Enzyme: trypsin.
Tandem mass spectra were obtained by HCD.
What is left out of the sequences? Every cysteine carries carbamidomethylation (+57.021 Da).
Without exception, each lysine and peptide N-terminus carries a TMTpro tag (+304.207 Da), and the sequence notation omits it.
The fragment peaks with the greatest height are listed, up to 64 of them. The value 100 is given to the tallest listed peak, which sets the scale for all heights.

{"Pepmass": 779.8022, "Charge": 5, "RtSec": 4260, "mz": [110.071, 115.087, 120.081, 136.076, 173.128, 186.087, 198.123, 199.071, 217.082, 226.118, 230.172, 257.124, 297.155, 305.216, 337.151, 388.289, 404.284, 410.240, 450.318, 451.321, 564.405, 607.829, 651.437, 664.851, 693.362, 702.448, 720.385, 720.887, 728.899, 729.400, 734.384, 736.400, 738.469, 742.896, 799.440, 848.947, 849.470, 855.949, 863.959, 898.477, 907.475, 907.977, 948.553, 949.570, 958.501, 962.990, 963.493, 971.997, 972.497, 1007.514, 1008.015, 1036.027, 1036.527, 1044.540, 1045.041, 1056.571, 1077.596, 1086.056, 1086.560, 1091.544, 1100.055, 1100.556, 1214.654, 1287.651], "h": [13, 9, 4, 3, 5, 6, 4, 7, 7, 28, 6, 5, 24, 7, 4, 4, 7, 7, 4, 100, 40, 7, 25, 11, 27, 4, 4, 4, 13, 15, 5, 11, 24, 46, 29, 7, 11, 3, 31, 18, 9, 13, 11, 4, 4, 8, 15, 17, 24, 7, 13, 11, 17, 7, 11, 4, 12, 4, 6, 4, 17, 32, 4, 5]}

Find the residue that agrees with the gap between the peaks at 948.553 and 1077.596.
A residue mass of 129.043, that of glutamate (E), matches the observed gap of 129.043.

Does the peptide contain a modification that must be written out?
Nope.

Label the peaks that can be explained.
451.321 y1, 742.896 b11^2, 564.405 y2, 1100.556 b18^2 iso1, 863.959 b13^2, 799.440 b12^2, 226.118 QP internal, 693.362 b10^2, 651.437 y3, 297.155 PQA internal, 738.469 y4, 972.497 b15^2 iso1, 898.477 b14-18^2, 1100.055 b18^2, 1036.527 b17^2 iso1, 971.997 b15^2, 963.493 b15-17^2, 1008.015 b16^2 iso1, 907.977 b14^2 iso1, 110.071 imm(H), 1077.596 b7, 736.400 b4, 1036.027 b17^2, 948.553 b6, 664.851 b9^2, 907.475 b14^2, 962.990 b15-18^2, 410.240 PQAL internal, 404.284 b1, 607.829 b8^2, 848.947 y14^2, 199.071 ES-18 internal, 1007.514 b16^2, 217.082 ES internal, 305.216 whole tag, 186.087 GQ internal, 257.124 AGQ internal, 734.384 b11-17^2, 1287.651 y10, 1091.544 b18-17^2, 1214.654 b8, 198.123 QP-28 internal, 1056.571 y7

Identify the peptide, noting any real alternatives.
VMSNLVEHNGVLESEAGQPQALGSSGTCSSLK (prob. 0.99)

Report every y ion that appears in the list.
y1, y2, y3, y4, y7, y10 and y14.